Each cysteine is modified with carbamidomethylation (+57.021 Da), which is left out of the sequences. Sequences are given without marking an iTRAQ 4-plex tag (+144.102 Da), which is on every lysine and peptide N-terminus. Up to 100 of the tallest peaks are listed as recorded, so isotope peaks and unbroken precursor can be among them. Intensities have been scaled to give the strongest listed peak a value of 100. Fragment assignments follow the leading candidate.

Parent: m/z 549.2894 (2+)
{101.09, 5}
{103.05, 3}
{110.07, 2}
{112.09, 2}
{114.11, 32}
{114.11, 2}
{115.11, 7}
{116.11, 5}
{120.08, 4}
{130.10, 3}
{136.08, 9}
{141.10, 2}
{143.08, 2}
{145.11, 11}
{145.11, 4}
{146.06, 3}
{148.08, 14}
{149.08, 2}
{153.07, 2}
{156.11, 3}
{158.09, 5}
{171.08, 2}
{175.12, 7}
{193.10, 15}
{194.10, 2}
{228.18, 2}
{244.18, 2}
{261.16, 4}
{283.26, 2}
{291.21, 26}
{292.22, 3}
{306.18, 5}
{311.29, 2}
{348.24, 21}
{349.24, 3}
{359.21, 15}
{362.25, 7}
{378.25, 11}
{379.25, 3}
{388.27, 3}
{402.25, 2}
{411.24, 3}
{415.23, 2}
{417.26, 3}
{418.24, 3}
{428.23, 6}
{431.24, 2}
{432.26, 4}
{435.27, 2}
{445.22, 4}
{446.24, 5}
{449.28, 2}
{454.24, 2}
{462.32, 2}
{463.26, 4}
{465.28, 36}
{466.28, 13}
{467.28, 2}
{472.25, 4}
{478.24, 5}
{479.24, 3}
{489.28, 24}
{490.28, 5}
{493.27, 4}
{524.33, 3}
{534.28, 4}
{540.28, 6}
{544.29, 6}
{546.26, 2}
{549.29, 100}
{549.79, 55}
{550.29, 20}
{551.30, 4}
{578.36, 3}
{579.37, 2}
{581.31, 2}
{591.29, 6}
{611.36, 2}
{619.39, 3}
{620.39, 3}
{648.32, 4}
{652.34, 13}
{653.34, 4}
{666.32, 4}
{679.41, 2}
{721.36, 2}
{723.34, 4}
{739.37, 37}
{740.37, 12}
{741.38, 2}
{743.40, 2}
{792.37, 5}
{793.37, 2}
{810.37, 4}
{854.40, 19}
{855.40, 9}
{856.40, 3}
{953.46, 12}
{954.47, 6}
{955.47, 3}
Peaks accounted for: 175.12 (y1 +R), 432.26 (y4 +GSL), 489.28 (y5 +G), 652.34 (y6 +Y), 739.37 (y7 +S), 854.40 (y8 +D), 244.18 (b1 +V), 359.21 (b2 +D), 446.24 (b3 +S), 666.32 (b5 +YG), 723.34 (b6 +G), 810.37 (b7 +S), 158.09 (y1-NH3), 415.23 (y4-NH3), 472.25 (y5-NH3), 721.36 (y7-H2O), 428.23 (b3-H2O), 591.29 (b4-H2O), 648.32 (b5-H2O), 792.37 (b7-H2O), 418.24 (a3), 540.28 (prec-H2O^2), 549.29 (prec^2), 112.09 (imm. R-NH3), 136.08 (imm. Y), 145.11 (cleaved tag), 114.11 (reporter), 114.11 (reporter), 115.11 (reporter), 116.11 (reporter), 490.28 (y5 M+1), 549.79 (prec^2 M+1), 550.29 (prec^2 M+2), 653.34 (y6 M+1), 740.37 (y7 M+1), 741.38 (y7 M+2), 793.37 (b7-H2O M+1), 855.40 (y8 M+1), 856.40 (y8 M+2)
Candidate peptides:
  VDSYGGSLR: near certain, 99%
PTMs: only the fixed ones
Elemental formula: C44[13C]3H76N13[15N]O16
Calculated monoisotopic mass: 1096.5635 Da
Mass error: +0.7 ppm
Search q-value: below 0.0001
Protein: Basement membrane-specific heparan sulfate proteoglycan core protein (HSPG2, P98160)
Protein positions: 607-615
Stretches of unproven order: none

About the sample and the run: Species sampled: Homo sapiens. The study examines the proteomic basis of intracranial aneurysm formation, rupture and subsequent cerebral vasospasm. Pooled brain vessel tissue and serum from three patient subgroups with intracranial aneurysm and a control group without cerebrovascular disorder were compared by iTRAQ labelling, with each run holding all four groups. The sample: material: brain vessel tissue; groups in itraq mix: control and three intracranial aneurysm subgroups (pooled). The enzyme used for digestion was trypsin. Peptides were fragmented with HCD and the spectra were recorded on LTQ Orbitrap.